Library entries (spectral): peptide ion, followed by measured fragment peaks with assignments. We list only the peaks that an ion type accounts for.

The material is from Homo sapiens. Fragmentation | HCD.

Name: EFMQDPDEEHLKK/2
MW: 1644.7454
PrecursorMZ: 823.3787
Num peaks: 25
110.071 5 immonium H
120.081 9 immonium F
129.102 9 y(1)-H2O
130.086 3 y(1)-NH3
147.113 6 y(1)
244.093 23 int QD
249.123 44 a(2)
259.107 8 b(2)-H2O
260.106 24 int MQ
275.206 5 y(2)
277.119 35 b(2)
375.134 29 int MQD
388.292 5 y(3)
390.148 24 b(3)-H2O
471.174 7 int PDEE
498.257 6 y(8)++
525.355 8 y(4)
608.232 17 int PDEEH
685.319 6 y(11)++
721.315 33 int PDEEHL
783.441 10 y(6)
898.454 8 y(7)
995.511 100 y(8)
1110.543 21 y(9)
1221.567 9 y(10)-NH3
Certainty: firm, 99%